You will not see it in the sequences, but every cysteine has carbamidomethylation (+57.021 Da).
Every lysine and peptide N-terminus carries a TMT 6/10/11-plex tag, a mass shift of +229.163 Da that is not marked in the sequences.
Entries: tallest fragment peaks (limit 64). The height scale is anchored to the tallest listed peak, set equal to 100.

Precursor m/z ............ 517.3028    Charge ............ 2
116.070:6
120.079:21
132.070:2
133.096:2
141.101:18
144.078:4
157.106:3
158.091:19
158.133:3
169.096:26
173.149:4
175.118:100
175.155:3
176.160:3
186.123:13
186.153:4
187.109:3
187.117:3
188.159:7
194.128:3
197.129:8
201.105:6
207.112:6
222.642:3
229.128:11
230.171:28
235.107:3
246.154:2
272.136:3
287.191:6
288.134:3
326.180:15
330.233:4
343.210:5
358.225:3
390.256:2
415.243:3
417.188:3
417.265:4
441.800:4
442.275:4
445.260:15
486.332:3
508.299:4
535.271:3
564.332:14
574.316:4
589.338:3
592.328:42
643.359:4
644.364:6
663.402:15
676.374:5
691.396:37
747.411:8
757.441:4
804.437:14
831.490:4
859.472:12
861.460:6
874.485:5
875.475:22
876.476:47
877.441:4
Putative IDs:
* GASFVPAR [confident]
Modifications: only the fixed ones | Intensity explained: 69% | Bonds covered: 7 of 7 | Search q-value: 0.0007 | Precursor neutral mass: 1032.591 Da | Order not shown by the fragments: none
Fragment annotation:
120.079,immonium F
141.101,internal PA-CO
157.106,y1-H2O
158.091,y1-NH3
169.096,internal PA
175.118,y1
197.129,internal VP
207.112,internal SF-CO
229.128,y2-NH3
230.171,tag ion
235.107,internal SF
246.154,y2
287.191,b1
326.180,y3-NH3
330.233,a2
343.210,y3
358.225,b2
417.265,a3
442.275,y4
445.260,b3
508.299,p-H2O^2
564.332,a4
574.316,b4-H2O
589.338,y5
592.328,b4
663.402,a5
676.374,y6
691.396,b5
747.411,y7
831.490,a7
859.472,b7

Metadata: EVs isolated from culture medium; proteins extracted with an exosome protein kit, reduced with DTT, alkylated with iodoacetamide, trypsin digested, C18 desalted, TMT labelled, HPLC fractionated, LC-MS/MS, MaxQuant. The sample was digested using trypsin.